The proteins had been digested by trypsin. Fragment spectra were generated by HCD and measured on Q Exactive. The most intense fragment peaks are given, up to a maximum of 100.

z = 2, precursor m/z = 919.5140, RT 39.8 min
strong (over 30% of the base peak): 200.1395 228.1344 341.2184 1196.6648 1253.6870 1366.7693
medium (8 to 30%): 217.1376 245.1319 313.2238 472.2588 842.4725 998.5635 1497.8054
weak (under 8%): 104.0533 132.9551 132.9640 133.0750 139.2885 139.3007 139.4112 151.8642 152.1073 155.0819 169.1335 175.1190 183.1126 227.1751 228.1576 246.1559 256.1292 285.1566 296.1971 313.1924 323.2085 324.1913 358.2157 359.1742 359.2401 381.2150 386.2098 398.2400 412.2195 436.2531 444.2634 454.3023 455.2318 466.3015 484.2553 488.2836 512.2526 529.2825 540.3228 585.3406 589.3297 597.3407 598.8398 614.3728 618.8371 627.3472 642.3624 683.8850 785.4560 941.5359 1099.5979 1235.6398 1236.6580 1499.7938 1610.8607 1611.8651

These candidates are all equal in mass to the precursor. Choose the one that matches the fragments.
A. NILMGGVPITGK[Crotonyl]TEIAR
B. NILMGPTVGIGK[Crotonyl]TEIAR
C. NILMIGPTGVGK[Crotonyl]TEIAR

Answer: C, NILMIGPTGVGK[Crotonyl]TEIAR. The b and y ions that match come to 14 for A, 14 for B and 21 for C.

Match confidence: near certain, 99%
Marked peaks: {"104.0533": "imm. M", "155.0819": "GP internal", "175.1190": "y1", "200.1395": "a2", "217.1376": "LM-CO internal", "227.1751": "IL internal", "228.1344": "b2", "245.1319": "LM internal", "246.1559": "y2", "256.1292": "GPT internal", "313.2238": "a3", "323.2085": "b3-H2O", "324.1913": "b3-NH3", "341.2184": "b3", "358.2157": "ILM internal", "359.2401": "y3", "412.2195": "PTGVG internal", "444.2634": "a4", "455.2318": "b4-NH3", "472.2588": "b4", "488.2836": "y4", "585.3406": "b5", "589.3297": "y5", "598.8398": "y11++", "614.3728": "a6", "618.8371": "y12-NH3++", "627.3472": "y12++", "642.3624": "b6", "683.8850": "y13++", "785.4560": "y6", "842.4725": "y7", "941.5359": "y8", "998.5635": "y9", "1196.6648": "y11", "1236.6580": "y12-NH3", "1253.6870": "y12", "1366.7693": "y13", "1497.8054": "y14"}